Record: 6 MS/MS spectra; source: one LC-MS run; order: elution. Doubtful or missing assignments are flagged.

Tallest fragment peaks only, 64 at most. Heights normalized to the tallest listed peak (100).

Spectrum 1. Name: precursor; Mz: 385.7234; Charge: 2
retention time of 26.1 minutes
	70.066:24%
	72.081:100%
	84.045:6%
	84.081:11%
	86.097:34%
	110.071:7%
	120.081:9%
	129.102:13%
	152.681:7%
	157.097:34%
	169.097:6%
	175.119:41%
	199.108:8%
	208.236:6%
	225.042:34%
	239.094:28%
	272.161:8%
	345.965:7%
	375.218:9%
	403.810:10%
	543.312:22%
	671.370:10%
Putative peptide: VGAPALDK, 70%; alternatively something else, 30%
Neutral mass: 769.432 Da
Peak assignments: 375.218 y3, 543.312 y5, 272.161 y5(2+), 671.370 y7, 157.097 b2, 129.102 a2, 169.097 internal-AP, 70.066 imm. P, 72.081 imm. V, 84.081 imm. K-NH3, 86.097 imm. L/I

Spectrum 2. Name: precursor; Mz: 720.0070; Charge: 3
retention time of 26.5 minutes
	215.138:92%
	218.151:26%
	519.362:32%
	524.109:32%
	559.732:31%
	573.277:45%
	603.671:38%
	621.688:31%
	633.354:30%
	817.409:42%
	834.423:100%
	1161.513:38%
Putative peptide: ELPHNPETNEYNSGTGSIAK, 60%; alternatively something else, 40%
Neutral mass: 2156.999 Da
Peak assignments: 218.151 y2, 633.354 y7, 834.423 y9, 1161.513 b10, 817.409 y9-NH3, 573.277 b5-H2O, 215.138 a2

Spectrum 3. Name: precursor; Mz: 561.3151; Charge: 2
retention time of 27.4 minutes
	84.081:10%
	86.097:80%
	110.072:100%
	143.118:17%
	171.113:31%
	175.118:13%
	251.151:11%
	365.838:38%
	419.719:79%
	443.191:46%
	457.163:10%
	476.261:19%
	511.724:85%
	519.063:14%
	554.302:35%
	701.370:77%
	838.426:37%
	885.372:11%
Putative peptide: GLLHFEHLR, 95%
PTMs: none
Monoisotopic mass: 1120.6142 Da
Mass error: +1.3 ppm
Neutral mass: 1120.616 Da
Peak assignments: 175.118 y1, 554.302 y4, 701.370 y5, 838.426 y6, 419.719 y6(2+), 476.261 y7(2+), 171.113 b2, 143.118 a2, 251.151 internal-LH, 86.097 imm. L/I, 110.072 imm. H

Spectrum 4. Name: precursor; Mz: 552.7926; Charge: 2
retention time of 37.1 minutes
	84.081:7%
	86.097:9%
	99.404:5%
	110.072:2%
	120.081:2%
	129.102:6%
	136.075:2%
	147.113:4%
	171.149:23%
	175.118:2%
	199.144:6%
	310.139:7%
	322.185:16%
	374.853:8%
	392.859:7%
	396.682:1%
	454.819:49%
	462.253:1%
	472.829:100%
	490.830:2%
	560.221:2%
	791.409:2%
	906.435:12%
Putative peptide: VVDSIEDTVK, 90%
PTMs: none
Monoisotopic mass: 1103.5710 Da
Mass error: -0.3 ppm
From protein: Phenylalanine--tRNA ligase alpha subunit A (farsa-a, Q6AZG6)
Neutral mass: 1103.571 Da
Peak assignments: 147.113 y1, 462.253 y4, 791.409 y7, 906.435 y8, 199.144 b2, 129.102 y1-H2O, 171.149 a2, 84.081 imm. K-NH3, 86.097 imm. L/I

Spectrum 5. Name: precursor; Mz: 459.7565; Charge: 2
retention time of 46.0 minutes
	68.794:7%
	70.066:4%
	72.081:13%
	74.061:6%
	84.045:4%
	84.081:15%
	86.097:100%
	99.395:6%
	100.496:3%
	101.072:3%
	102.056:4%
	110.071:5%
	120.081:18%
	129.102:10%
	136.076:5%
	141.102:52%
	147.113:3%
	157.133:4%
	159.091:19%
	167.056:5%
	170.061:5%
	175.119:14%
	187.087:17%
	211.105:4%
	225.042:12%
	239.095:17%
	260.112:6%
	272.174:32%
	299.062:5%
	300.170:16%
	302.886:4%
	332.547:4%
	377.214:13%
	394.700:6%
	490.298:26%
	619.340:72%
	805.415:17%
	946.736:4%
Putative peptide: LWEITTR, 90%
PTMs: none
Monoisotopic mass: 917.4971 Da
Mass error: +1.5 ppm
From protein: Oxidation resistance protein 1 (oxr1.L, A0A8J1KY04)
Neutral mass: 917.498 Da
Peak assignments: 175.119 y1, 377.214 y3, 490.298 y4, 619.340 y5, 805.415 y6, 300.170 b2, 394.700 y6-NH3(2+), 272.174 a2, 74.061 imm. T, 84.045 imm. E-H2O, 86.097 imm. L/I, 102.056 imm. E, 159.091 imm. W

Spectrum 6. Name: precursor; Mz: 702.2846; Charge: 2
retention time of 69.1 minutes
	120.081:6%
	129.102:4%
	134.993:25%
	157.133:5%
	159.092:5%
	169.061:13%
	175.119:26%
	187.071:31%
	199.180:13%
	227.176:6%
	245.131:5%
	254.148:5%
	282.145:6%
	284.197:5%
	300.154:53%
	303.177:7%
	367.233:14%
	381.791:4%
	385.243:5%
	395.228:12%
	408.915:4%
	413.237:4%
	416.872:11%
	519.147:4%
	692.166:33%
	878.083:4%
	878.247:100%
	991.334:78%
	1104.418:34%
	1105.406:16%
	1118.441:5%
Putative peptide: unknown
Neutral mass: 1402.555 Da

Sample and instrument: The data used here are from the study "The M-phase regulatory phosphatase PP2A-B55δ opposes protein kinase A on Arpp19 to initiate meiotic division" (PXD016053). The sample was obtained from Xenopus laevis. The study asks which phosphatase dephosphorylates Arpp19 at serine 109 to release Xenopus oocytes from prophase arrest in response to progesterone, and identifies PP2A-B55δ. Proteomic analysis by LC-MS/MS was used in support of this work. Proteins trypsin-digested overnight, desalted on ZipTip C18; nanoLC (50 cm PepMap C18, 98 min gradient) on Q Exactive Plus, full scan 70,000 resolution, HCD Top20 data-dependent MS/MS. Enzyme used for proteolysis: trypsin. Measured on Q Exactive Plus.